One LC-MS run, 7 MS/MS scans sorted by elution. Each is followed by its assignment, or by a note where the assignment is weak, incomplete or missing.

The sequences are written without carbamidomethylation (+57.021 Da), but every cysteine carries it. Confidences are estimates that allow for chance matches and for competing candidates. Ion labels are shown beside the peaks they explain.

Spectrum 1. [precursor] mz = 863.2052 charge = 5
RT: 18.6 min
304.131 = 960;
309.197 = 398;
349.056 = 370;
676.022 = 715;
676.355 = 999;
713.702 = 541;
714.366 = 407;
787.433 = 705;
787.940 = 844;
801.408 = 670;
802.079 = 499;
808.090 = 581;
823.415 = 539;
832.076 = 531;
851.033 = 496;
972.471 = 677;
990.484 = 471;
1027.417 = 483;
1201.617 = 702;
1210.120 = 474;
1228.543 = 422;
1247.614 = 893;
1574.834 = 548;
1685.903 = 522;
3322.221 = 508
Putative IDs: unassigned

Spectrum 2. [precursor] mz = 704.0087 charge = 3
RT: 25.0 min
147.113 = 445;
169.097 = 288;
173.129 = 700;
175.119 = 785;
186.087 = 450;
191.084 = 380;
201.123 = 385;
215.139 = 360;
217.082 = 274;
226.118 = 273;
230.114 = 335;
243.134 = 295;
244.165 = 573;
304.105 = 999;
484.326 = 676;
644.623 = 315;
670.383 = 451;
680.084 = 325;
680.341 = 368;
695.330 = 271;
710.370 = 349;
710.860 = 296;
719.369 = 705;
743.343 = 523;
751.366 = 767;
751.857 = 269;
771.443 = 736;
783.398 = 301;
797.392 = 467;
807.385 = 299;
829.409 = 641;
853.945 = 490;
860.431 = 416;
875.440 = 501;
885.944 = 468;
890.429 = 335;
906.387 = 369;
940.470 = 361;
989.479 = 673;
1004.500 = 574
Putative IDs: none found

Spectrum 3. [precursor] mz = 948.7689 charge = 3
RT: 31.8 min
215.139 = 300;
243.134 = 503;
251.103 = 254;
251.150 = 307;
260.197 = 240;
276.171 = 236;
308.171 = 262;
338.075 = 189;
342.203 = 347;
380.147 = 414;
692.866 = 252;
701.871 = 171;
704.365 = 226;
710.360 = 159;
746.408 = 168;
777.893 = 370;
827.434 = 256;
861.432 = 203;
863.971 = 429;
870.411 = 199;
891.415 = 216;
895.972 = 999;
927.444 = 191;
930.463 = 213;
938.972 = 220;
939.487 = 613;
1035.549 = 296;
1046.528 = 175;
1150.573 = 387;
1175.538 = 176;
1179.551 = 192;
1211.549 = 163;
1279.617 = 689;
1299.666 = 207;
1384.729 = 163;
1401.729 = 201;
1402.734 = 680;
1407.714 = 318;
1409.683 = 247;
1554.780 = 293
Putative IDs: none found

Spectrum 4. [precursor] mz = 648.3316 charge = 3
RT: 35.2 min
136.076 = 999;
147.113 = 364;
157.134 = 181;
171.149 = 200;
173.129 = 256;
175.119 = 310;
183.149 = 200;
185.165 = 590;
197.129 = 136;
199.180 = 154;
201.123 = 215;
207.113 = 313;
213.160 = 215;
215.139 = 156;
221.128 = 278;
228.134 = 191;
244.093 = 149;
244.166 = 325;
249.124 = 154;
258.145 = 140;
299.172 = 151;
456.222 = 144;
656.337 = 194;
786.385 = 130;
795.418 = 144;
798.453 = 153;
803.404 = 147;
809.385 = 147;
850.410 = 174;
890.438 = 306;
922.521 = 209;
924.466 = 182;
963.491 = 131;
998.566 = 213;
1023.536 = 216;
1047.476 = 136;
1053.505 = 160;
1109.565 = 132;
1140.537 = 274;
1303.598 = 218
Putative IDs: unknown

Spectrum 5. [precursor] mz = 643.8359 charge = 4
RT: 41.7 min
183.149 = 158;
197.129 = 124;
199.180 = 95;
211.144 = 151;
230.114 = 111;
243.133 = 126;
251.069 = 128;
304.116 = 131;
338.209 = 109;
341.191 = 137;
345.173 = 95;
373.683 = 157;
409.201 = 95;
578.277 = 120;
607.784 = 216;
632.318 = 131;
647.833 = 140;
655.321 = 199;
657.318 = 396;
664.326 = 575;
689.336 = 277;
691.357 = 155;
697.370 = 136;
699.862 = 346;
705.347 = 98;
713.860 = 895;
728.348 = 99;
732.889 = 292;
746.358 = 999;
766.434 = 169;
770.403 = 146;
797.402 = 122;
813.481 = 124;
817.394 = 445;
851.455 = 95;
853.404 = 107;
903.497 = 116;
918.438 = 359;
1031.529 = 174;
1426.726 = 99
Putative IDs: none found

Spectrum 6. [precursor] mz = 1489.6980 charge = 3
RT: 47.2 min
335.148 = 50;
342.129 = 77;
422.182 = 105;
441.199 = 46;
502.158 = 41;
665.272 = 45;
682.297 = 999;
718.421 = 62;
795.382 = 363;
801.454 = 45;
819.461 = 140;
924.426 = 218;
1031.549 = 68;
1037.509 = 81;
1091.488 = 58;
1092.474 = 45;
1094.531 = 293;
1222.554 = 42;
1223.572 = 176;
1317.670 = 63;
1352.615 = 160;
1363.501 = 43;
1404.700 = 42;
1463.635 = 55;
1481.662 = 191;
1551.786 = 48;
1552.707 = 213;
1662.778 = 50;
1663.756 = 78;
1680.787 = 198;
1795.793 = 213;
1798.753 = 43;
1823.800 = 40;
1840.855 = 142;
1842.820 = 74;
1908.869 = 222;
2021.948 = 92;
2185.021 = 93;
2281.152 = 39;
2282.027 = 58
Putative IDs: no reliable match

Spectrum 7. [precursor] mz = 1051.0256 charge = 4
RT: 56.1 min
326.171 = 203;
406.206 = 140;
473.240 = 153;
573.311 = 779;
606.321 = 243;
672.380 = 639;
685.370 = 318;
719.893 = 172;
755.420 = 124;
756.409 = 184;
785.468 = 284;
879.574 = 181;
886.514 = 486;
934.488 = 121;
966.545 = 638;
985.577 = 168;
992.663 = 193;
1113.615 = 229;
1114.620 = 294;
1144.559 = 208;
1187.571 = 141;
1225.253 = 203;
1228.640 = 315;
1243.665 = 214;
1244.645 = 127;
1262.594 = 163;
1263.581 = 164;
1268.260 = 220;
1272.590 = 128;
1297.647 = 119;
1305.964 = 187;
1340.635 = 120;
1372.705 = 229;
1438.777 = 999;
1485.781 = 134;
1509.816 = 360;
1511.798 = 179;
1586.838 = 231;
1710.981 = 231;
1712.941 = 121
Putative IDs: no peptide assigned

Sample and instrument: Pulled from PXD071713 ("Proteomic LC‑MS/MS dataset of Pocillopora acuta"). Origin (species): Pocillopora acuta. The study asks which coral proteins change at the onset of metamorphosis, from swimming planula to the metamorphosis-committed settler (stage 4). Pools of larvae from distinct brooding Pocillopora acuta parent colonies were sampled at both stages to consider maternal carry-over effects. Sample conditions: material: whole larvae (pool of 10); time: stage 4 settler. Enzyme used for proteolysis: trypsin. The peptide ions were fragmented by HCD; the mass spectrometer was Q Exactive HF.